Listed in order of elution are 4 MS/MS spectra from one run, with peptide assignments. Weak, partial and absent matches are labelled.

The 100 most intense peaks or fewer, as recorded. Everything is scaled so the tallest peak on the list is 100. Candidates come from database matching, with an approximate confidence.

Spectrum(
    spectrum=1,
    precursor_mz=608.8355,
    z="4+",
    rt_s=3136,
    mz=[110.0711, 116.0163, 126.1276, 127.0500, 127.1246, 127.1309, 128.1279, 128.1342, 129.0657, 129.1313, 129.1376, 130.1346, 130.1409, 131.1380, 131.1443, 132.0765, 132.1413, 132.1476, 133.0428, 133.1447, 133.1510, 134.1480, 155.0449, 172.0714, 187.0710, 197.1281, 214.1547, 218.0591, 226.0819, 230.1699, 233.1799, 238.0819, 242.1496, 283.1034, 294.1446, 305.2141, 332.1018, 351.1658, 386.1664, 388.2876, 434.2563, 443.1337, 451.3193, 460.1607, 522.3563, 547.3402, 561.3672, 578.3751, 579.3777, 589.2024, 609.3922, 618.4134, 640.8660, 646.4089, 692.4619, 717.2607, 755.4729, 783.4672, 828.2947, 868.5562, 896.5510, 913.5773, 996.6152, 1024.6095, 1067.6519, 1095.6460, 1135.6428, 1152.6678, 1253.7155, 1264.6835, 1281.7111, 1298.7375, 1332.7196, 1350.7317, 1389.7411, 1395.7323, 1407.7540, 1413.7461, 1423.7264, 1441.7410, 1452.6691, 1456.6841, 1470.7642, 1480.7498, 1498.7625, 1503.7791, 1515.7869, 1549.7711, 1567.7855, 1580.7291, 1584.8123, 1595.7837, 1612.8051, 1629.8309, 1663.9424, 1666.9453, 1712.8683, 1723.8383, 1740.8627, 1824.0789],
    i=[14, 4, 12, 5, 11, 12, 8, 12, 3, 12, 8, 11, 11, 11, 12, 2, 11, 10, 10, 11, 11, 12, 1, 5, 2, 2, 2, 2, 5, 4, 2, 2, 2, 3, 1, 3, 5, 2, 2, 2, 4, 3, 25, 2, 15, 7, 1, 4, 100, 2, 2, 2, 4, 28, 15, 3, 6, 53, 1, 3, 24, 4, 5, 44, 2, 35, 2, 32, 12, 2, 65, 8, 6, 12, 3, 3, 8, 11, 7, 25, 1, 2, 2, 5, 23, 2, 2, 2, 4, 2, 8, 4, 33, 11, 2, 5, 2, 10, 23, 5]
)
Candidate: [TMTpro]-EIVHIQAGQ[Deamidated]C[Carbamidomethyl]GNQIGAK[TMTpro]
Conf.: 0.35
Also possible: [TMTpro]-EIVHLQAGQ[Deamidated]C[Carbamidomethyl]GNQIGAK[TMTpro] (confidence 0.35); [TMTpro]-EIVHIQAGQC[Carbamidomethyl]GN[Deamidated]QIGAK[TMTpro] (confidence 0.25)
Observed mass: 2431.313 Da
Explained peaks, assuming the first: 451.3193 is y1, 522.3563 is y2, 579.3777 is y3, 692.4619 is y4, 434.2563 is b1, 547.3402 is b2, 646.4089 is b3, 783.4672 is b4, 896.5510 is b5, 1024.6095 is b6, 1095.6460 is b7, 1152.6678 is b8, 1281.7111 is b9, 1441.7410 is b10, 1498.7625 is b11, 1612.8051 is b12, 1740.8627 is b13, 561.3672 is y3-H2O, 1135.6428 is b8-NH3, 1264.6835 is b9-NH3, 1423.7264 is b10-H2O, 1480.7498 is b11-H2O, 1595.7837 is b12-NH3, 1723.8383 is b13-NH3, 618.4134 is a3, 755.4729 is a4, 868.5562 is a5, 996.6152 is a6, 1067.6519 is a7, 1253.7155 is a9, 1413.7461 is a10, 1470.7642 is a11, 1584.8123 is a12, 1712.8683 is a13, 129.0657 is int AG, 172.0714 is int GN, 187.0710 is int GQ[Deamidated], 214.1547 is int IQ-CO, 218.0591 is int C[Carbamidomethyl]G, 242.1496 is int IQ, 332.1018 is int C[Carbamidomethyl]GN, 386.1664 is int QAGQ[Deamidated], 460.1607 is int C[Carbamidomethyl]GNQ, 110.0711 is immonium H, 133.0428 is immonium C(cam), 305.2141 is whole tag, 126.1276 is reporter, 127.1246 is reporter, 127.1309 is reporter, 128.1279 is reporter, 128.1342 is reporter, 129.1313 is reporter, 129.1376 is reporter, 130.1346 is reporter, 130.1409 is reporter, 131.1380 is reporter, 131.1443 is reporter, 132.1413 is reporter, 132.1476 is reporter, 133.1447 is reporter, 133.1510 is reporter, 134.1480 is reporter

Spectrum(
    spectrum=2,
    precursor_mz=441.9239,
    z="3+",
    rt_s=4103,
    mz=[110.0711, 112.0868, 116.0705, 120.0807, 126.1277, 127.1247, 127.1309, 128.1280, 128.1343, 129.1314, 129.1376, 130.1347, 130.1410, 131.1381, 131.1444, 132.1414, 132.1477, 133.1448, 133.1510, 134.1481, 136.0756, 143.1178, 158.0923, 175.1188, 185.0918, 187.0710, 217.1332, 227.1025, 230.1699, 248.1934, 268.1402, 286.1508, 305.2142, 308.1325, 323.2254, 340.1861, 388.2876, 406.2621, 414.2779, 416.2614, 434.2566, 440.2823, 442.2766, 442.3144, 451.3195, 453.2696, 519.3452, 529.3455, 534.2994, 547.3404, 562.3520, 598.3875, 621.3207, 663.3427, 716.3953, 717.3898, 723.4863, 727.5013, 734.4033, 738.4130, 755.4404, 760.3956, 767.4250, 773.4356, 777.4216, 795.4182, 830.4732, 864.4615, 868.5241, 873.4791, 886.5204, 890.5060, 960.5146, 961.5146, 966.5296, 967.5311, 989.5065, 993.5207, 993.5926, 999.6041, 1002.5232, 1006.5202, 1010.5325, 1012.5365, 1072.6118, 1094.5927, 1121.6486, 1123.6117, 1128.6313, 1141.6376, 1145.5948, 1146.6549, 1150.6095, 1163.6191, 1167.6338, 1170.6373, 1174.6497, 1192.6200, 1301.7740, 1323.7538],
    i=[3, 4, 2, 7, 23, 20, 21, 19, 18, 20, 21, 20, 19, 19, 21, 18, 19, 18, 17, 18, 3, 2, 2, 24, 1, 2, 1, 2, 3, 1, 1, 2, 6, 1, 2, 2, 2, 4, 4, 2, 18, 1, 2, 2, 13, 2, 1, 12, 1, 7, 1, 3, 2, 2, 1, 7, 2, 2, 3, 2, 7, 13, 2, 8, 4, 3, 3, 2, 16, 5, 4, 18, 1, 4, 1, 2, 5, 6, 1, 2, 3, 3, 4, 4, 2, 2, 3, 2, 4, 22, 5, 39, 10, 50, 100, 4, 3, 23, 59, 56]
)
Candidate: [TMTpro]-ELPELLQR with a sodium ion in place of a proton (+21.982 Da) (unlocalised)
Conf.: 0.90
Protein match: Programmed cell death 6-interacting protein (Pdcd6ip, Q9QZA2)
Organism: Rattus norvegicus
Observed mass: 1322.750 Da
Explained peaks: 175.1188 is y1, 416.2614 is y3, 529.3455 is y4, 777.4216 is y6, 890.5060 is y7, 434.2566 is b1, 547.3404 is b2, 795.4182 is b4, 158.0923 is y1-NH3, 286.1508 is y2-NH3, 663.3427 is y5-NH3, 760.3956 is y6-NH3, 873.4791 is y7-NH3, 406.2621 is a1, 519.3452 is a2, 767.4250 is a4, 1323.7538 is precursor, 112.0868 is immonium R-NH3, 305.2142 is whole tag, 126.1277 is reporter, 127.1247 is reporter, 127.1309 is reporter, 128.1280 is reporter, 128.1343 is reporter, 129.1314 is reporter, 129.1376 is reporter, 130.1347 is reporter, 130.1410 is reporter, 131.1381 is reporter, 131.1444 is reporter, 132.1414 is reporter, 132.1477 is reporter, 133.1448 is reporter, 133.1510 is reporter, 134.1481 is reporter

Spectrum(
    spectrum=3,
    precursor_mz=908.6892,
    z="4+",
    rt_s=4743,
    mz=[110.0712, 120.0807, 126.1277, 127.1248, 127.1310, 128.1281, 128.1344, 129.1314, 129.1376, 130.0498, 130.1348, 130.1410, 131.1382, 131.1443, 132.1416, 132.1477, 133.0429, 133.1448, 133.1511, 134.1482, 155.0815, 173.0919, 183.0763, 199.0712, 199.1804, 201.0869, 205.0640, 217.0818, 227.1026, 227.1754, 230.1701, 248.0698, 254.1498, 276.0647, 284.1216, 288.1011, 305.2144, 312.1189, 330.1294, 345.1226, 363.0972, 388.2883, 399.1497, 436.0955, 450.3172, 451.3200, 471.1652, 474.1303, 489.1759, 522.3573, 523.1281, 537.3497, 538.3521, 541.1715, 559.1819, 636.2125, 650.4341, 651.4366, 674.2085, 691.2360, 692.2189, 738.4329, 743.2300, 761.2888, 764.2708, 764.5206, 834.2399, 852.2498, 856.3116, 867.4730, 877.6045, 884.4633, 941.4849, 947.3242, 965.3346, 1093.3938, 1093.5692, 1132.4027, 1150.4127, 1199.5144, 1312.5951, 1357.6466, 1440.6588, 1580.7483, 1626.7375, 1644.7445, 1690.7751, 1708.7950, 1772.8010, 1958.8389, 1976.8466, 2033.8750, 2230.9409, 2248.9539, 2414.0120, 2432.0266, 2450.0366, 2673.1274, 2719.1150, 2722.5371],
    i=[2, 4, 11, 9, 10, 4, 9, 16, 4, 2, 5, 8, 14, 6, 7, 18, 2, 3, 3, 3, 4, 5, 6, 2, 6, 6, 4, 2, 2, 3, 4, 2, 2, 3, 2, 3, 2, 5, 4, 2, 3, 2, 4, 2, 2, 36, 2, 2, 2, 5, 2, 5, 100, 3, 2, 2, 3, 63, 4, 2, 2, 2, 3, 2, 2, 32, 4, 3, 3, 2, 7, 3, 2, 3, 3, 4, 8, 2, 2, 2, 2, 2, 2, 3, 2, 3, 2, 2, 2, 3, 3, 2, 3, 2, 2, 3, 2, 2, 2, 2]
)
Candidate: EAESC[Carbamidomethyl]DC[Carbamidomethyl]LQGFQLTHSLGGGTGSGM[Oxidation]GTLLISK[TMTpro]
Conf.: 0.99
Modifications: carbamidomethylation on C5, carbamidomethylation on C7, oxidation on M25 and a TMTpro tag on K32
Elemental formula: C145[13C]7H248N40[15N]2O54S3
Mass error: -0.3 ppm
Observed mass: 3630.728 Da
Explained peaks: 451.3200 is y1, 538.3521 is y2, 651.4366 is y3, 764.5206 is y4, 877.6045 is y5, 201.0869 is b2, 330.1294 is b3, 692.2189 is b6, 852.2498 is b7, 965.3346 is b8, 1093.3938 is b9, 1150.4127 is b10, 1976.8466 is b17, 2033.8750 is b18, 2248.9539 is b21, 2450.0366 is b24, 183.0763 is b2-H2O, 312.1189 is b3-H2O, 399.1497 is b4-H2O, 559.1819 is b5-H2O, 674.2085 is b6-H2O, 834.2399 is b7-H2O, 947.3242 is b8-H2O, 1132.4027 is b10-H2O, 1958.8389 is b17-H2O, 2230.9409 is b21-H2O, 2432.0266 is b24-H2O, 173.0919 is a2, 199.0712 is int ES-H2O, 199.1804 is int LL-CO, 205.0640 is int GM[Oxidation], 217.0818 is int ES, 227.1754 is int LL, 248.0698 is int SC[Carbamidomethyl], 276.0647 is int C[Carbamidomethyl]D, 363.0972 is int SC[Carbamidomethyl]D, 436.0955 is int C[Carbamidomethyl]DC[Carbamidomethyl], 523.1281 is int SC[Carbamidomethyl]DC[Carbamidomethyl], 110.0712 is immonium H, 120.0807 is immonium F, 133.0429 is immonium C(cam), 305.2144 is whole tag, 126.1277 is reporter, 127.1248 is reporter, 127.1310 is reporter, 128.1281 is reporter, 128.1344 is reporter, 129.1314 is reporter, 129.1376 is reporter, 130.1348 is reporter, 130.1410 is reporter, 131.1382 is reporter, 131.1443 is reporter, 132.1416 is reporter, 132.1477 is reporter, 133.1448 is reporter, 133.1511 is reporter, 134.1482 is reporter

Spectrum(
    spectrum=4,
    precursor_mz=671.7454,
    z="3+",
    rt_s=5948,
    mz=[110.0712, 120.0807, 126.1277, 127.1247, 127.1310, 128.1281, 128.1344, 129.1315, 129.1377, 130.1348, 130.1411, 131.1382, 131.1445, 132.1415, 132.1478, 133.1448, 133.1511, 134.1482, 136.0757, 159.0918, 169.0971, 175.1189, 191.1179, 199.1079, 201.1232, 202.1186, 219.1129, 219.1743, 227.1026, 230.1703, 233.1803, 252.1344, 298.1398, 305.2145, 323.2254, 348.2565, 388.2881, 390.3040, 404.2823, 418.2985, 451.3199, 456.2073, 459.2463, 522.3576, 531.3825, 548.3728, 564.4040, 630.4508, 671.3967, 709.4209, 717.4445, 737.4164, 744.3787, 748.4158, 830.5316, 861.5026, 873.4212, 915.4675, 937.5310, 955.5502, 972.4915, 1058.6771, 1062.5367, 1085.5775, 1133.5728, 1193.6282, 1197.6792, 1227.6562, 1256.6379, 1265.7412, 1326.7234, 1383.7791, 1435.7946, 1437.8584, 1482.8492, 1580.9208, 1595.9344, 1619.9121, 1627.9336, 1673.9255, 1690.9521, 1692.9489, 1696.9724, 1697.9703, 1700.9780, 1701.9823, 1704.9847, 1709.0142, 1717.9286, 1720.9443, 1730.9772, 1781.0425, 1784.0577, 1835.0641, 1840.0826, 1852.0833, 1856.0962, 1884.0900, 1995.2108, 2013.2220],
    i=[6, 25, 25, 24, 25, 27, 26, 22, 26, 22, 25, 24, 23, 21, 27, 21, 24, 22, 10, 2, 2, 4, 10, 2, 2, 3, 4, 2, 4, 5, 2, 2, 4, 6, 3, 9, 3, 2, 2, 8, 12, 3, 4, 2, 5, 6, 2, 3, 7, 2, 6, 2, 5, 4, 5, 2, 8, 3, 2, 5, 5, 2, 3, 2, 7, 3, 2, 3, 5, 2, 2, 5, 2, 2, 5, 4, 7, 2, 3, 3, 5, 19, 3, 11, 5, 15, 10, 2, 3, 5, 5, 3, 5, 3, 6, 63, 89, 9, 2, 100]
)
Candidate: no confident match
Observed mass: 2012.214 Da

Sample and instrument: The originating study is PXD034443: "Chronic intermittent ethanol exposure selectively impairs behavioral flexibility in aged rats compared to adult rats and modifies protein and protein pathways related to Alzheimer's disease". Source organism: Rattus norvegicus. Experimental condition: material: hippocampus; time: young adult (8 weeks old at start); tmt mix: ethanol gavage and water gavage rats; fraction: 24. The peptides result from digestion with trypsin. Instrument of acquisition: Q Exactive HF.